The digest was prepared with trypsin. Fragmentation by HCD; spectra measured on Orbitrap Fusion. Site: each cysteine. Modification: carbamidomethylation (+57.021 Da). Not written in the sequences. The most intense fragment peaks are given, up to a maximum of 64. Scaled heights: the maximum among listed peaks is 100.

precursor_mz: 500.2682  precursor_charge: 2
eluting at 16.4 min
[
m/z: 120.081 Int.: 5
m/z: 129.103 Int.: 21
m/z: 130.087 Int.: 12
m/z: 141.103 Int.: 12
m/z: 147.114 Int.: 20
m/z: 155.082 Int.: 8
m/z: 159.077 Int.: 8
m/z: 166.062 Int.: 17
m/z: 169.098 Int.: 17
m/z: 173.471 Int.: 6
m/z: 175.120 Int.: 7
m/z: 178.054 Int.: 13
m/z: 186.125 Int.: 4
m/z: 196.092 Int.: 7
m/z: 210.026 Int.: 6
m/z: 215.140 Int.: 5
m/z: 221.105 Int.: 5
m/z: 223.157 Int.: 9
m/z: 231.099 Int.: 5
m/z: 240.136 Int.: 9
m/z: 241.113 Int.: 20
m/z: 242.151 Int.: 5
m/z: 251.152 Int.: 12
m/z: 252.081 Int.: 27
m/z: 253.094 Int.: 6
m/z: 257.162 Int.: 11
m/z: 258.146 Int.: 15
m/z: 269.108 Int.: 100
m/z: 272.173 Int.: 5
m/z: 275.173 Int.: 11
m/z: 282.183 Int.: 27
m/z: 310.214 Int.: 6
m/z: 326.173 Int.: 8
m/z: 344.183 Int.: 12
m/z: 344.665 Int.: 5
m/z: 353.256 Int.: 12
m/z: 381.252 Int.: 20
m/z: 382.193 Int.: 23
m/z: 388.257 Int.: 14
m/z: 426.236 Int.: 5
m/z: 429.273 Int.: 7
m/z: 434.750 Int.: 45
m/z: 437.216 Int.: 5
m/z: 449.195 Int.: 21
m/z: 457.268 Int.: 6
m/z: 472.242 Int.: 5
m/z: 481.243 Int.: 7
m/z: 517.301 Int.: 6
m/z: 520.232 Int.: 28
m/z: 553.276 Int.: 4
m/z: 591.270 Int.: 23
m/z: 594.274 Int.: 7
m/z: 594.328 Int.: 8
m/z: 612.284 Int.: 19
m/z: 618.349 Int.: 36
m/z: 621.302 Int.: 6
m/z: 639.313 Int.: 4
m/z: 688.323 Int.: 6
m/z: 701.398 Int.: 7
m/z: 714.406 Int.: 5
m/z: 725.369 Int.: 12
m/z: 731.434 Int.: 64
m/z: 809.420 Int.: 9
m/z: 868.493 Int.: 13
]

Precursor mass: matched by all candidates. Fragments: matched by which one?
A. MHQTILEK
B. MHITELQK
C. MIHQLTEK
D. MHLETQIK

Best fit: B

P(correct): 99%
Peak identities: {"y1-H2O": 129.103, "y1-NH3": 130.087, "y1": 147.114, "internal-IT": 215.140, "internal-HI-CO": 223.157, "internal-TE": 231.099, "a2": 241.113, "internal-LQ": 242.151, "internal-HI": 251.152, "y2-H2O": 257.162, "y2-NH3": 258.146, "b2": 269.108, "y2": 275.173, "internal-ITE-H2O": 326.173, "internal-ITE": 344.183, "b3": 382.193, "y3": 388.257, "y7-NH3²⁺": 426.236, "y7²⁺": 434.750, "internal-ITEL": 457.268, "internal-TELQ": 472.242, "internal-HITE": 481.243, "y4": 517.301, "b5-H2O": 594.274, "b5": 612.284, "y5": 618.349, "y6-NH3": 714.406, "b6": 725.369, "y6": 731.434, "y7": 868.493}